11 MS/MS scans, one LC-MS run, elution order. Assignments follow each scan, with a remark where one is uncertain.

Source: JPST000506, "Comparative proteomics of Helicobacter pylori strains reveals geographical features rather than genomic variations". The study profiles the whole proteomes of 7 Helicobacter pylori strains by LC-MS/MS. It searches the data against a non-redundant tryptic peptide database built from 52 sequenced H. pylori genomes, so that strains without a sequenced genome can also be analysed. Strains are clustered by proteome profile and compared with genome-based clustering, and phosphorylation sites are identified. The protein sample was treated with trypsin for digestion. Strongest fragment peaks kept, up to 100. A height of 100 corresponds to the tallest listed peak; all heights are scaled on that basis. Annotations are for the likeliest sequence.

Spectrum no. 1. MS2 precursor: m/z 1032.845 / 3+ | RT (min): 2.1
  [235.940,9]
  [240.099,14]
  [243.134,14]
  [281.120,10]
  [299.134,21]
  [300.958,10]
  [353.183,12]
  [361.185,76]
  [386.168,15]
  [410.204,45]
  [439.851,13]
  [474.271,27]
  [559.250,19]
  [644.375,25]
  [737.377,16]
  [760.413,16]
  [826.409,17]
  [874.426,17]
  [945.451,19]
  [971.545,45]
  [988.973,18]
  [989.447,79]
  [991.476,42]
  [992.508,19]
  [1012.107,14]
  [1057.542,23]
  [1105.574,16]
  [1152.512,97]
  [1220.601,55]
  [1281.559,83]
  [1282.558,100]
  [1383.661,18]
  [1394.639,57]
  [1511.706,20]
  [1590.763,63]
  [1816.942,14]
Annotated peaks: 361.185 = y3; 474.271 = y4; 644.375 = y6; 874.426 = y8; 989.447 = y9; 1152.512 = y10; 1281.559 = y11; 1394.639 = y12; 1590.763 = y14; 559.250 = b5; 991.476 = b9; 240.099 = b2-H2O; 353.183 = b3-H2O; 410.204 = b4-H2O; 826.409 = b8-H2O; 243.134 = internal IE; 299.134 = internal NSP; 1282.558 = y11 M+1
Rank 1: EQLGMLTAFISP[Oxidation]NSPVIEYDDDGLIGER at M+1 (45%) or EQLGM[Oxidation]LTAFISPNSPVIEYDDDGLIGER at M+1 (20%) or EQLGM[Oxidation]LTAFISPN[Deamidated]SPVIEYDDDGLIGER (15%) or EQLGM[Oxidation]LATFISPNSPVIEYDDDGLIGER at M+1 (5%)

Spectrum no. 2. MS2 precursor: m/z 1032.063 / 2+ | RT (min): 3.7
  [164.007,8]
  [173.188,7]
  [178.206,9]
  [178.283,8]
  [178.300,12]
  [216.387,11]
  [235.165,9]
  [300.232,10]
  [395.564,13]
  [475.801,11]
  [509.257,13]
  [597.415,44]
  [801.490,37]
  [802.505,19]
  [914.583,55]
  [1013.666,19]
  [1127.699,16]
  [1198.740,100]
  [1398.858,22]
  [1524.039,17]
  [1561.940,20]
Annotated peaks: 597.415 = y5; 801.490 = y7; 914.583 = y8; 1013.666 = y9; 1127.699 = y10; 1198.740 = y11; 1398.858 = y13; 1561.940 = y14
Rank 1: SVDEAYSIANVIGFPIIVR (90%)
Chemical formula: C95H151N23O28 | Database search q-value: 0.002

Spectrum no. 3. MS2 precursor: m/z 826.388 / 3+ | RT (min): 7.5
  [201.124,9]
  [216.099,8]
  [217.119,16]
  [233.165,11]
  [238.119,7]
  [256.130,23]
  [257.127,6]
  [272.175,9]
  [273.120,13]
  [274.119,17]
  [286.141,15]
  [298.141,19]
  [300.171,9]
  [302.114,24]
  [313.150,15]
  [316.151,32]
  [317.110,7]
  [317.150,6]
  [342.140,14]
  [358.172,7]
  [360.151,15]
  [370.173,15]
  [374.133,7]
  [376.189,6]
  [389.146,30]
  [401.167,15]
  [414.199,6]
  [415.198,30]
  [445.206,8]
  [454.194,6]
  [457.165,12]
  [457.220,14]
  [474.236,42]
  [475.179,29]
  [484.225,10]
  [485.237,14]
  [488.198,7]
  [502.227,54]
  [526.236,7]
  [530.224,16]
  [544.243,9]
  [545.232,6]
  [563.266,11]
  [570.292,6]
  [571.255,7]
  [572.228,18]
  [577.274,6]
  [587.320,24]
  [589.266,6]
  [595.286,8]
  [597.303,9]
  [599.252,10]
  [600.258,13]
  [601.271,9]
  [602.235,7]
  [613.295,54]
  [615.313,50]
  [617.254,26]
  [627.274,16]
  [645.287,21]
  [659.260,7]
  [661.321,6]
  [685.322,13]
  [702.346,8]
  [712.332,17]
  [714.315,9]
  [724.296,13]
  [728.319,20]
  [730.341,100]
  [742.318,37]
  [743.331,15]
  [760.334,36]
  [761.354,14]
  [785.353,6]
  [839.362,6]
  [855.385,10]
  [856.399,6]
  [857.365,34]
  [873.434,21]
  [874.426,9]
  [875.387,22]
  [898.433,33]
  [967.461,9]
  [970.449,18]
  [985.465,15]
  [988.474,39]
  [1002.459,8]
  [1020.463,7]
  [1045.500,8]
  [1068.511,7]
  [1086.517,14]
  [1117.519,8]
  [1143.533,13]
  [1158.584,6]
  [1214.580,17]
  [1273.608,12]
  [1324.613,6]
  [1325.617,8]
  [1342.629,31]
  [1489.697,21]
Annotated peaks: none
Rank 1: unassigned

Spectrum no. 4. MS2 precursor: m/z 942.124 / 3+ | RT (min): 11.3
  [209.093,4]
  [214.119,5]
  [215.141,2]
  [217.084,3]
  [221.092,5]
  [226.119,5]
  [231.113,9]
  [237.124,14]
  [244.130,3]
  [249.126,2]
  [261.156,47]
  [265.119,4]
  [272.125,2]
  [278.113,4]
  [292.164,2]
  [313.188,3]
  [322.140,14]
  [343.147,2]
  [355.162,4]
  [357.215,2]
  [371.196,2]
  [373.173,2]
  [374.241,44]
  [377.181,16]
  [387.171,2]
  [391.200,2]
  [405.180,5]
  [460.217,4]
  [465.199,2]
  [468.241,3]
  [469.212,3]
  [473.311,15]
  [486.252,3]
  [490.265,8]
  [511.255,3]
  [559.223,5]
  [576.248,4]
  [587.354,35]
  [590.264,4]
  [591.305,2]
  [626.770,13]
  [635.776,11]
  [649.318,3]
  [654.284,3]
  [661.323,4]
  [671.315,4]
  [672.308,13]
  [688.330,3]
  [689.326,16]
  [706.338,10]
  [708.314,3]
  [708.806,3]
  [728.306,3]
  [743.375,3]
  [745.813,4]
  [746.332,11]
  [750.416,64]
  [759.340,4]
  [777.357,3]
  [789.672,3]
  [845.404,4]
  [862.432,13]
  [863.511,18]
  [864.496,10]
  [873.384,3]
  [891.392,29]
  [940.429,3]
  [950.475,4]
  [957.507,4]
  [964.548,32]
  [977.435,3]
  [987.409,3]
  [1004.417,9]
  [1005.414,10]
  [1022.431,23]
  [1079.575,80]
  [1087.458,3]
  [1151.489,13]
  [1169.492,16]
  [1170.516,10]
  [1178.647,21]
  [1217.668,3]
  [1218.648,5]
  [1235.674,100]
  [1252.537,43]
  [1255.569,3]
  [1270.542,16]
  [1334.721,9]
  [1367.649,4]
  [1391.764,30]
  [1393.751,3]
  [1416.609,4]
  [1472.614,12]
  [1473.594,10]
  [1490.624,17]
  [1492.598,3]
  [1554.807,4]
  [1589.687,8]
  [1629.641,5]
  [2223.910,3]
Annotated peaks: 261.156 = y2; 374.241 = y3; 473.311 = y4; 587.354 = y5; 750.416 = y6; 863.511 = y7; 964.548 = y8; 1079.575 = y9; 1178.647 = y10; 1235.674 = y11; 1334.721 = y12; 1391.764 = y13; 1554.807 = y14; 405.180 = b4; 576.248 = b6; 689.326 = b7; 891.392 = b9; 1022.431 = b10; 1169.492 = b11; 1270.542 = b12; 1490.624 = b14; 1589.687 = b15; 244.130 = y2-NH3; 357.215 = y3-NH3; 1217.668 = y11-H2O; 1218.648 = y11-NH3; 387.171 = b4-H2O; 559.223 = b6-NH3; 671.315 = b7-H2O; 672.308 = b7-NH3; 759.340 = b8-NH3; 873.384 = b9-H2O; 1004.417 = b10-H2O; 1005.414 = b10-NH3; 1151.489 = b11-H2O; 1252.537 = b12-H2O; 1416.609 = b13-NH3; 1472.614 = b14-H2O; 1473.594 = b14-NH3; 214.119 = internal NV; 215.141 = internal TL; 217.084 = internal DT; 221.092 = internal YG; 231.113 = internal FT-H2O; 237.124 = internal TY-CO; 249.126 = internal FT; 265.119 = internal TY; 272.125 = internal GVD; 278.113 = internal YN; 313.188 = internal GVGV; 322.140 = internal TYG; 371.196 = internal VGVD; 373.173 = internal GVDT; 377.181 = internal YNV; 391.200 = internal LYN; 469.212 = internal FTYG; 490.265 = internal LYNV
Rank 1: VGTM[Oxidation]GNLSDMFTYGVGVDTLYNVINK (75%)

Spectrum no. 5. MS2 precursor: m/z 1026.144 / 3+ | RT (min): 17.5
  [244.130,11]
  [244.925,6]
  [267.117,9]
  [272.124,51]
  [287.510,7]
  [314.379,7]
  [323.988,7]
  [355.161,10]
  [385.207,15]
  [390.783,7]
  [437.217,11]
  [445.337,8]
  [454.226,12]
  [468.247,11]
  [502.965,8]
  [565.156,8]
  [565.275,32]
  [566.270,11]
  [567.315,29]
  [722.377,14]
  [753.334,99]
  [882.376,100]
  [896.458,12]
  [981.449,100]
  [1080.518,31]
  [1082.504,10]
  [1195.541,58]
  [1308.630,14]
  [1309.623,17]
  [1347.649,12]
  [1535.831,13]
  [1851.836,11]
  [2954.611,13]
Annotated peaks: 468.247 = y4; 567.315 = y5; 1309.623 = y25++; 981.449 = b19++; 1851.836 = y18-H2O
Rank 1: M[Oxidation]PVLAYARGVMASGSYYAGMQASEVYASK at M+2 (30%) or M[Oxidation]PVLAYARGVMASGSYYAGMQ[Deamidated]ASEVYASK at M+1 (10%) or MPVLAYARGVM[Oxidation]ASGSYYAGMQASEVYASK at M+2 (10%) or MPVLAYARGVMASGSYYAGM[Oxidation]QASEVYASK at M+2 (5%)

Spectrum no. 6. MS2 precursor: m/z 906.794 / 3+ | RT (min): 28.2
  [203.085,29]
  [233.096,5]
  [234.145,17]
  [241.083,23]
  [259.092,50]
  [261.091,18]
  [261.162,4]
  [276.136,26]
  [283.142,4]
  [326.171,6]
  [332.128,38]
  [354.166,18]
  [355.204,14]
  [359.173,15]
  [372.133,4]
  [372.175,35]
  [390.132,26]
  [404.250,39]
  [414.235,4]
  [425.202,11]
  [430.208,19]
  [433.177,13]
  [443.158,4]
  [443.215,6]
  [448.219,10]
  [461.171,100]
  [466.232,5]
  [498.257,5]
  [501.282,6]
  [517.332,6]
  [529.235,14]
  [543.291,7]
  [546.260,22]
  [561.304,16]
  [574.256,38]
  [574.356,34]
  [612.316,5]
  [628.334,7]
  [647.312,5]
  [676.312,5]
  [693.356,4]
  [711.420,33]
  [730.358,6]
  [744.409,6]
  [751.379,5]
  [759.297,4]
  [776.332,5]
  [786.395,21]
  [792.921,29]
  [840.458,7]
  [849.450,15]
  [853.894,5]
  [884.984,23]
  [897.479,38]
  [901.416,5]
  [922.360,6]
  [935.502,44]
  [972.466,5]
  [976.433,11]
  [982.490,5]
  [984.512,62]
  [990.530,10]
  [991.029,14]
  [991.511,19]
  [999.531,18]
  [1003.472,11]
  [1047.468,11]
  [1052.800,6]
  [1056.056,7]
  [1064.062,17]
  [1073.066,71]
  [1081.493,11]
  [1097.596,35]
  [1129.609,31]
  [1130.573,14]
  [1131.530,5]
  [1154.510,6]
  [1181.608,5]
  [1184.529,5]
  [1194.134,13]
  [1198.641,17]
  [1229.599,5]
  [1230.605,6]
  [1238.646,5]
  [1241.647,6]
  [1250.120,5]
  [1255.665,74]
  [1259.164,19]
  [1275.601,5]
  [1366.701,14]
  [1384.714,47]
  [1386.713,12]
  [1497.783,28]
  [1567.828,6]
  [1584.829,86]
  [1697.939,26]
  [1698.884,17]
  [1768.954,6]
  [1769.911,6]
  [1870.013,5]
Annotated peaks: 234.145 = y2; 404.250 = y4; 517.332 = y5; 574.356 = y6; 711.420 = y7; 840.458 = y8; 897.479 = y9; 984.512 = y10; 1097.596 = y11; 1198.641 = y12; 1255.665 = y13; 628.334 = y13++; 1384.714 = y14; 1497.783 = y15; 1584.829 = y16; 792.921 = y16++; 849.450 = y17++; 1768.954 = y18; 884.984 = y18++; 1870.013 = y19; 935.502 = y19++; 999.531 = y20++; 1073.066 = y21++; 1129.609 = y22++; 1194.134 = y23++; 203.085 = b2; 332.128 = b3; 461.171 = b4; 574.256 = b5; 1181.608 = y12-NH3; 1238.646 = y13-NH3; 1366.701 = y14-H2O; 990.530 = y20-H2O++; 991.029 = y20-NH3++; 1064.062 = y21-H2O++; 1250.120 = y24-NH3++; 443.158 = b4-H2O; 433.177 = a4; 546.260 = a5; 233.096 = internal ME-CO; 241.083 = internal EE-H2O; 259.092 = internal EE; 261.091 = internal ME; 261.162 = internal IF; 276.136 = internal FQ; 354.166 = internal EEI-H2O; 372.175 = internal EEI; 390.132 = internal MEE; 414.235 = internal QTAI; 448.219 = internal FQTA
Rank 1: AMEEIFQTAISLEGTLSGEHGIGLSK (75%)

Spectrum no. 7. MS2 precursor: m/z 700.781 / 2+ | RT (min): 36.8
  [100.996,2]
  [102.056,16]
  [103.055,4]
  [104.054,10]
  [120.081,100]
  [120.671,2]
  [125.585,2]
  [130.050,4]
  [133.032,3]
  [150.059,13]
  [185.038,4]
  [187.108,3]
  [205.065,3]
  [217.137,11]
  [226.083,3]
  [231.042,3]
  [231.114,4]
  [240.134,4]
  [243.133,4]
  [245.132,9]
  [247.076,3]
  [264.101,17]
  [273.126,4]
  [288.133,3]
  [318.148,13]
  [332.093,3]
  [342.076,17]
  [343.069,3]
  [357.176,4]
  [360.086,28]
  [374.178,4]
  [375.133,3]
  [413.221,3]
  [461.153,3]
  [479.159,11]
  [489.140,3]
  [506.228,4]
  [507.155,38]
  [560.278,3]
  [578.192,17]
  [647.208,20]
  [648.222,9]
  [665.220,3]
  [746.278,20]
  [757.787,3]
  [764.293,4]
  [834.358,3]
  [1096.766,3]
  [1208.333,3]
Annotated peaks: 150.059 = y1; 264.101 = y2; 506.228 = y4; 231.042 = b2; 360.086 = b3; 507.155 = b4; 578.192 = b5; 665.220 = b6; 764.293 = b7; 247.076 = y2-NH3; 375.133 = y3-H2O; 342.076 = b3-H2O; 489.140 = b4-H2O; 647.208 = b6-H2O; 746.278 = b7-H2O; 332.093 = a3; 479.159 = a4; 187.108 = internal SV; 217.137 = internal MI-CO; 231.114 = internal VM; 243.133 = internal IE; 245.132 = internal MI; 318.148 = internal SVM; 357.176 = internal IEN; 102.056 = immonium E; 104.054 = immonium M; 120.081 = immonium F
Rank 1: C[Pyro-carbamidomethyl]SEFASVMIENM (75%)

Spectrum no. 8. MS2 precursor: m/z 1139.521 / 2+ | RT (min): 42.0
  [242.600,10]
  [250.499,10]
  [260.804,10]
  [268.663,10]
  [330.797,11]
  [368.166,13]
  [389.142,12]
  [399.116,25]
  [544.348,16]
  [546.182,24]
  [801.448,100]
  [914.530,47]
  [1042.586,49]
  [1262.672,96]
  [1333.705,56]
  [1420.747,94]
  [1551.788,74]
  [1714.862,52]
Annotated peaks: 544.348 = y5; 801.448 = y8; 914.530 = y9; 1042.586 = y10; 1262.672 = y12; 1333.705 = y13; 1420.747 = y14; 1551.788 = y15; 1714.862 = y16; 399.116 = b4-H2O; 546.182 = b5-H2O
Rank 1: EDDGFYMSAGYQIGEAAQVVK (90%)
Chemical formula: C100H148N24O35S | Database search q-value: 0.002

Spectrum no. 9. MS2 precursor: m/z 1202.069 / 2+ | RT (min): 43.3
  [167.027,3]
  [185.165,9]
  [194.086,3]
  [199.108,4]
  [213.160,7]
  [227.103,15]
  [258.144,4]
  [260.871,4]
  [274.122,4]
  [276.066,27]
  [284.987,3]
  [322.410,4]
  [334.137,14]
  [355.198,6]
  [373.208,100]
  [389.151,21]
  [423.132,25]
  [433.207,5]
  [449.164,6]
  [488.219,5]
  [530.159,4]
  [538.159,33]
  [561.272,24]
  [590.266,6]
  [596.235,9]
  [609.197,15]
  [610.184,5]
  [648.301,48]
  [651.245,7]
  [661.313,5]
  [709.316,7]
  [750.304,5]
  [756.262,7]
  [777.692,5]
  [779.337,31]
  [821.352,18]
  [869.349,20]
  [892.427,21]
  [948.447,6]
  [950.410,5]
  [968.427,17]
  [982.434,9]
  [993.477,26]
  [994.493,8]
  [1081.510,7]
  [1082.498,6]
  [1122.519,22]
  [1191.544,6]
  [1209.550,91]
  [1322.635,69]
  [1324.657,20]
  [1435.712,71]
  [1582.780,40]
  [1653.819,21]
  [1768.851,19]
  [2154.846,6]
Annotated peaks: 373.208 = y3; 561.272 = y5; 648.301 = y6; 779.337 = y7; 892.427 = y8; 993.477 = y9; 1122.519 = y10; 1209.550 = y11; 1322.635 = y12; 1435.712 = y13; 1582.780 = y14; 1653.819 = y15; 1768.851 = y16; 213.160 = b2; 488.219 = b4; 750.304 = b6; 821.352 = b7; 968.427 = b8; 1081.510 = b9; 258.144 = y2-H2O; 355.198 = y3-H2O; 1191.544 = y11-H2O; 950.410 = b8-H2O; 185.165 = a2; 199.108 = internal PE-CO; 227.103 = internal PE; 274.122 = internal LC[Carbamidomethyl]; 276.066 = internal C[Carbamidomethyl]D; 389.151 = internal LC[Carbamidomethyl]D; 423.132 = internal C[Carbamidomethyl]DF; 449.164 = internal DFDA; 538.159 = internal C[Carbamidomethyl]DFD
Rank 1: VLC[Carbamidomethyl]DFDAFLLSETLMSGMPEK (75%)

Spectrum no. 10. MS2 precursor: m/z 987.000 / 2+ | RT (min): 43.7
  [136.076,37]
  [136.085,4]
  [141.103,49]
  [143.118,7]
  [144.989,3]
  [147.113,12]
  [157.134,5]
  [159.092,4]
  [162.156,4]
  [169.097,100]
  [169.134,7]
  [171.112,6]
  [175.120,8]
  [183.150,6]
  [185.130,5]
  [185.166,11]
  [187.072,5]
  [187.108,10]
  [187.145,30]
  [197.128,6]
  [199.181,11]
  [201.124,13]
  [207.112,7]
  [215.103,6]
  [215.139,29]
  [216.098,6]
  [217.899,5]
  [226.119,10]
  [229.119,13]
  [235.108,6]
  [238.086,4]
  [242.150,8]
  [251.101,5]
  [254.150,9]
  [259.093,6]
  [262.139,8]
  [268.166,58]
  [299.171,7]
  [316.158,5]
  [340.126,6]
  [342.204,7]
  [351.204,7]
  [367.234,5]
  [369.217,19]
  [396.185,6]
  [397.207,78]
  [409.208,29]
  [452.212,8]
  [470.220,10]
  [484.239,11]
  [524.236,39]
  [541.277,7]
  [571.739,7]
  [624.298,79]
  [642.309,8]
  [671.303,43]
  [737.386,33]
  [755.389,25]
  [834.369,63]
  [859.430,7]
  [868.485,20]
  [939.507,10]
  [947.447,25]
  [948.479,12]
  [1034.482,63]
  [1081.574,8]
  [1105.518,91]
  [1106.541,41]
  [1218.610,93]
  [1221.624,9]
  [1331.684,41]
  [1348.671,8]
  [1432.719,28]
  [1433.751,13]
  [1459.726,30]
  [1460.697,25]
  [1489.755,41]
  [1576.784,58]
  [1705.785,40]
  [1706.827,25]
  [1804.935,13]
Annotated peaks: 147.113 = y1; 262.139 = y2; 409.208 = y3; 524.236 = y4; 671.303 = y5; 834.369 = y6; 947.447 = y7; 1034.482 = y8; 1105.518 = y9; 1218.610 = y10; 1331.684 = y11; 1432.719 = y12; 1489.755 = y13; 1576.784 = y14; 169.097 = b2; 268.166 = b3; 397.207 = b4; 484.239 = b5; 642.309 = b7; 755.389 = b8; 868.485 = b9; 939.507 = b10; 624.298 = b7-H2O; 737.386 = b8-H2O; 141.103 = a2; 143.118 = internal AV-CO; 157.134 = internal IA-CO; 171.112 = internal AV; 185.130 = internal IA; 187.145 = internal TI-CO; 197.128 = internal TI-H2O; 201.124 = internal SI; 215.139 = internal TI; 229.119 = internal VE; 136.076 = immonium Y
Rank 1: PAVESGTIIASIYFDFDK (99%)
Chemical formula: C92H137N19O29 | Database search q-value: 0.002

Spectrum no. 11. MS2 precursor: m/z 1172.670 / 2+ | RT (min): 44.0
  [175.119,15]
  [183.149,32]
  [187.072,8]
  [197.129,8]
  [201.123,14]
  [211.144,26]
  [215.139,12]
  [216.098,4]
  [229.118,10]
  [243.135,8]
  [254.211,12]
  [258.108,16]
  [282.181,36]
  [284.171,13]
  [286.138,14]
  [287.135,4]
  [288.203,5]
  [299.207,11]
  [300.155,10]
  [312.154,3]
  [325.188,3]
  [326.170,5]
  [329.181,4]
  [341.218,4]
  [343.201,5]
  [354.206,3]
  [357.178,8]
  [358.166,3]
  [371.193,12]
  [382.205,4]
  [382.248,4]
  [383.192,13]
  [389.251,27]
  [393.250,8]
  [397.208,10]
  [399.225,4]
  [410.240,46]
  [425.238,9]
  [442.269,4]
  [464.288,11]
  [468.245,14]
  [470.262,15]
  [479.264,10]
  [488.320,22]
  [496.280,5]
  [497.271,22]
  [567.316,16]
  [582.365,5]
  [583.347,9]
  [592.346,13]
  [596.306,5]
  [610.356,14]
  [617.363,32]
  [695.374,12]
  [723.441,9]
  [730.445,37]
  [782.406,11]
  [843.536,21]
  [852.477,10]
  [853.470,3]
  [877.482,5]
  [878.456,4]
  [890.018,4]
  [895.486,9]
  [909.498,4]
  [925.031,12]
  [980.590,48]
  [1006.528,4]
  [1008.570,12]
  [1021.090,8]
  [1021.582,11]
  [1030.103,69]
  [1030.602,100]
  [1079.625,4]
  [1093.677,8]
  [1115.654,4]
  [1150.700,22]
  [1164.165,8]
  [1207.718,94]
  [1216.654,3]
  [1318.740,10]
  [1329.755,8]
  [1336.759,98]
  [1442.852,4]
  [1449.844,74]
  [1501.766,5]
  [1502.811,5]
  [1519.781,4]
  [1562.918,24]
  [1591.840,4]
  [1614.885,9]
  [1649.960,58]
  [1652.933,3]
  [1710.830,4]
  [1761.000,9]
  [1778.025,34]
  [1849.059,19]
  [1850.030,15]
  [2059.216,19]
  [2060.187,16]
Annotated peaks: none
Rank 1: no reliable match